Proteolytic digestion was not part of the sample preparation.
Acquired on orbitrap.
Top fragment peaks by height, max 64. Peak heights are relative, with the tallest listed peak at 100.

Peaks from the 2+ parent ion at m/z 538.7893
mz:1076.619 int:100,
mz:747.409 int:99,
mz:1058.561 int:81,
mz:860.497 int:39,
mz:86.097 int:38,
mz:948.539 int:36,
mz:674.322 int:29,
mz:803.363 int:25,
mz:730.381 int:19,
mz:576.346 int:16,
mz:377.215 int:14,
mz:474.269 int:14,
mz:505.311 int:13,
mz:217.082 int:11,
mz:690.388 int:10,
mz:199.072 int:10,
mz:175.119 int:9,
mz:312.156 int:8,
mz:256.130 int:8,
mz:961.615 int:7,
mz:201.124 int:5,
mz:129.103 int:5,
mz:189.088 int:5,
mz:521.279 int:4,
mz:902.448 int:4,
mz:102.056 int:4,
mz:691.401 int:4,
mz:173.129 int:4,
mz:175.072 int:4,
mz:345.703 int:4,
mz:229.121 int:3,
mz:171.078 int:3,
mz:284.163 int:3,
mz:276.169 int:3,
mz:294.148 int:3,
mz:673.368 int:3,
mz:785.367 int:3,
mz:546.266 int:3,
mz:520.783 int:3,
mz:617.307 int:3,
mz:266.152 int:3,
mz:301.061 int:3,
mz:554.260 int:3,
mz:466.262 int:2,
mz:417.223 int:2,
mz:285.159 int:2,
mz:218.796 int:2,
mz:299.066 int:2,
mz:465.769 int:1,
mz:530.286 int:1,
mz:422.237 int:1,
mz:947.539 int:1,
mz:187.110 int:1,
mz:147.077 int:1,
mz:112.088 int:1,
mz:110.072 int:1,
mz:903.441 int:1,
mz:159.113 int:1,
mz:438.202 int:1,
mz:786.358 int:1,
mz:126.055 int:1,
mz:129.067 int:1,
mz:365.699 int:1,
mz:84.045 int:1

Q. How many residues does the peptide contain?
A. 10 residues in total.

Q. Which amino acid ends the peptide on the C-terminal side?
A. Arginine (R).

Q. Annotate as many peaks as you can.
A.
mz,ion
84.05,imm(E-H2O)
86.10,imm(L/I)
102.06,a1
112.09,imm(R-NH3)
173.13,int. SI-CO
175.12,y1
189.09,a2
199.07,b2-H2O
201.12,int. SI
217.08,b2
276.17,y2
285.16,int. IGN
312.16,b3-H2O
345.70,y6^2+
365.70,y7-NH3^2+
377.22,y3
422.24,y8-NH3^2+
474.27,y9^2+
505.31,y4
554.26,b6-H2O
576.35,y5
673.37,y6-NH3
690.39,y6
730.38,y7-NH3
747.41,y7
860.50,y8
902.45,b9
947.54,y9

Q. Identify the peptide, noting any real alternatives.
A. ESIGNAKTTR
Est. probability: 99%
Other candidates: none close

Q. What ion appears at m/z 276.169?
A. The signal at m/z 276.169 corresponds to y2, namely the last 2 residues (TR), charge 1+.